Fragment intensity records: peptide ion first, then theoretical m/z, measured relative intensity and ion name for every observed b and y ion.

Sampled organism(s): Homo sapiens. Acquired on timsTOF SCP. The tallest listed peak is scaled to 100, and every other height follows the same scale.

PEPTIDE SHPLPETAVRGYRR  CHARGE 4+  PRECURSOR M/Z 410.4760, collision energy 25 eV
(225.098 82) b2
(322.151 83) b3
(331.220 26) y2
(489.783 83) y8^2
(551.305 77) y4
(554.305 37) y9^2
(573.307 100) b11^2
(602.831 57) y10^2
(659.373 91) y11^2

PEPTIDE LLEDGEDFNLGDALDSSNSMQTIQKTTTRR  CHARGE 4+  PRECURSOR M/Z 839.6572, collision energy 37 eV
(227.175 73) b2
(356.218 30) b3
(381.733 34) y6^2
(445.762 37) y7^2
(471.245 43) b4
(502.304 49) y8^2
(528.266 29) b5
(552.828 37) y9^2
(616.857 61) y10^2
(634.363 15) y5
(657.309 37) b6
(682.377 27) y11^2
(725.893 39) y12^2
(772.336 43) b7
(782.915 36) y13^2
(826.431 50) y14^2
(869.947 27) y15^2
(919.404 36) b8
(927.460 100) y16^2
(984.002 37) y17^2
(1019.521 13) y18^2
(1033.447 14) b9
(1077.034 12) y19^2
(1105.545 36) y20^2
(1146.531 12) b10
(1219.109 33) y22^2
(1318.580 19) b12

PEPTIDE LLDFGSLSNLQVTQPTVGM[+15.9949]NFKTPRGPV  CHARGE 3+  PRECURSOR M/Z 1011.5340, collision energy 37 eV
(227.175 37) b2
(342.202 68) b3
(428.262 43) y4
(451.266 19) y8^2
(489.271 66) b4
(508.288 57) y9^2
(525.314 56) y5
(546.292 54) b5
(610.316 55) y11^2
(626.362 27) y6
(633.324 68) b6
(746.408 87) b7
(754.457 49) y7
(758.901 100) y14^2
(822.930 29) y15^2
(833.440 32) b8
(873.454 64) y16^2
(922.988 26) y17^2
(987.017 25) y18^2
(1015.568 19) y9
(1100.581 49) y20^2
(1144.097 41) y21^2
(1188.626 17) b11
(1200.639 16) y22^2
(1272.666 54) y24^2
(1403.713 32) y26^2

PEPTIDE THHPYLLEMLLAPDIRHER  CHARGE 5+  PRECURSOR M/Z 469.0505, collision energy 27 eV
(355.706 82) y5^2
(375.190 100) b6^2
(376.173 55) b3
(413.220 82) y6^2
(441.220 32) y3
(461.746 59) y7^2
(496.253 61) b8^2
(497.265 67) y8^2
(553.807 55) y9^2
(610.349 42) y10^2
(749.373 44) b6

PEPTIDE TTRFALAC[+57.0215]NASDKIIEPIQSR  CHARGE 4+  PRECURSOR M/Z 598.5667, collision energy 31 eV
(300.677 68) y5^2
(359.204 84) b3
(390.210 76) y3
(461.234 91) b8^2
(478.282 44) y8^2
(503.294 41) y4
(506.272 18) b4
(553.774 45) b10^2
(577.309 52) b5
(599.843 75) y10^2
(600.346 91) y5
(643.359 31) y11^2
(654.804 50) b12^2
(678.878 76) y12^2
(690.393 43) b6
(729.389 54) y6
(735.899 62) y13^2
(761.430 42) b7
(775.393 100) b14^2
(815.914 52) y14^2
(831.935 53) b15^2
(842.473 43) y7
(921.461 33) b8
(955.557 71) y8
(1106.541 37) b10

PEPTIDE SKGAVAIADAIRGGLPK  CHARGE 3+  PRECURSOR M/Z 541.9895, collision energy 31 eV
(244.166 80) y2
(314.195 33) b7^2
(344.193 28) b4
(357.250 47) y3
(406.261 88) y8^2
(414.271 33) y4
(443.261 35) b5
(463.775 46) y9^2
(471.293 28) y5
(499.287 38) b11^2
(499.293 37) y10^2
(514.298 6) b6
(555.835 20) y11^2
(591.354 26) y12^2
(627.382 48) b7
(627.394 26) y6
(634.359 67) b14^2
(640.888 48) y13^2
(676.406 31) y14^2
(690.902 69) b15^2
(704.917 100) y15^2
(740.478 46) y7
(811.515 20) y8
(813.446 15) b9
(926.542 33) y9
(997.568 43) b11
(997.579 17) y10
(1110.663 26) y11
(1181.700 16) y12

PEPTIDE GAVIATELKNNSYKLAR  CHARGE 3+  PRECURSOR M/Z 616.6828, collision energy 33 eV
(228.134 64) b3
(246.156 75) y2
(341.218 48) b4
(359.240 65) y3
(369.219 40) y6^2
(412.255 76) b5
(442.266 65) b9^2
(483.262 89) y8^2
(487.335 100) y4
(513.303 38) b6
(547.309 90) y9^2
(556.309 43) b11^2
(599.825 53) b12^2
(603.851 69) y10^2
(650.398 50) y5
(668.373 66) y11^2
(718.896 9) y12^2
(737.430 83) y6
(745.404 19) b14^2
(754.415 94) y13^2
(755.430 78) b8
(801.946 50) b15^2
(810.957 47) y14^2
(851.473 44) y7
(860.491 29) y15^2
(965.516 59) y8
(997.568 30) b10
(1093.611 20) y9

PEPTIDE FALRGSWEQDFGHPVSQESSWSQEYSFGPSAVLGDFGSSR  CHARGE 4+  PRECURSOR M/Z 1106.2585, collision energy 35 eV
(349.183 55) y3
(406.204 70) y4
(553.273 56) y5
(596.801 60) y12^2
(625.312 65) y13^2
(668.300 37) y6
(669.317 32) b11^2
(697.828 49) b12^2
(698.846 44) y14^2
(725.321 83) y7
(742.362 32) y15^2
(823.894 50) y16^2
(838.405 61) y8
(937.474 100) y9
(971.963 44) b17^2
(1008.511 55) y10
(1036.485 58) b18^2
(1080.001 39) b19^2
(1190.559 52) b10
(1249.617 8) y13

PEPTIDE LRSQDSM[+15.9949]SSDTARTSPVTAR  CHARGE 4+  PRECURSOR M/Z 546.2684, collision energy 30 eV
(270.192 65) b2
(344.175 100) b6^2
(347.204 67) y3
(357.224 57) b3
(444.257 79) y8^2
(446.272 56) y4
(485.283 52) b4
(530.299 75) y10^2
(543.325 59) y5
(587.812 11) y11^2
(600.310 59) b5
(631.328 88) y12^2
(674.844 79) y13^2
(687.342 70) b6
(731.405 52) y7